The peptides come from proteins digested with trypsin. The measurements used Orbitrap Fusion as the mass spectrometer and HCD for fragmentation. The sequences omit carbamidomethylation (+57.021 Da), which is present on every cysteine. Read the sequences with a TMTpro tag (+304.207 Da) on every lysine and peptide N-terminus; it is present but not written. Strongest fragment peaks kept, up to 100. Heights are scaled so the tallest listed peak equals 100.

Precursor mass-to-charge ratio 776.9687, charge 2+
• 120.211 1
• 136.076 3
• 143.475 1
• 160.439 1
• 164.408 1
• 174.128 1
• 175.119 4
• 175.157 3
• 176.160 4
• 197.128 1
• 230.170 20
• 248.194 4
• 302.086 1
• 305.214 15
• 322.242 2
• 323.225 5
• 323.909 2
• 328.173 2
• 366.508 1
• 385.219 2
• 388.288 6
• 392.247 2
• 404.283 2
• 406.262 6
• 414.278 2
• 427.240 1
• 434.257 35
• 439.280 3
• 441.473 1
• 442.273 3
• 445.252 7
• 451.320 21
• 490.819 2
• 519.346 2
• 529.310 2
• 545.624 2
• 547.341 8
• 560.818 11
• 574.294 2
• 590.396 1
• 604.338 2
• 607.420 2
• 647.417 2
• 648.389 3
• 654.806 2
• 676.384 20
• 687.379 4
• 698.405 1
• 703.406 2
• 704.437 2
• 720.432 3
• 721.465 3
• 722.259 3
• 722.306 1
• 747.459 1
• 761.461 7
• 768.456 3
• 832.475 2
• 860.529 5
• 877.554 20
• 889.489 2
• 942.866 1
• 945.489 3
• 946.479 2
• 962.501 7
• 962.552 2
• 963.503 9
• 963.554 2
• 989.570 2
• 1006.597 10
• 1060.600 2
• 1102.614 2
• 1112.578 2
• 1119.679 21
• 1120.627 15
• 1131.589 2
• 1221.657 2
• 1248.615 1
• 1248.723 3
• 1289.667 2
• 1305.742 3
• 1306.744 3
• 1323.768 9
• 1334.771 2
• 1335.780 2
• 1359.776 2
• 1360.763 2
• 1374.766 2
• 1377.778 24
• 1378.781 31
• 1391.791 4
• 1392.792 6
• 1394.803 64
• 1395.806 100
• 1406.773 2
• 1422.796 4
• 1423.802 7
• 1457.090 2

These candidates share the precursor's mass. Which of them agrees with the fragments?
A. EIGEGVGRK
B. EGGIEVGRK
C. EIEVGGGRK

Candidate C, EIEVGGGRK. For the b and y ions, the match counts are 8 for A, 6 for B and 13 for C.

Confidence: firm
Marked peaks:
451.320,y1 +K
607.420,y2 +R
721.465,y4 +GG
877.554,y6 +VG
439.280,y6(2+)
1006.597,y7 +E
1119.679,y8 +I
434.257,b1 +E
547.341,b2 +I
676.384,b3 +E
832.475,b5 +VG
889.489,b6 +G
1102.614,b8 +GR
590.396,y2-NH3
647.417,y3-NH3
704.437,y4-NH3
761.461,y5-NH3
860.529,y6-NH3
989.570,y7-NH3
406.262,a1
519.346,a2
648.389,a3
768.456,parent-NH3(2+)
328.173,int(GGGR)
305.214,cleaved tag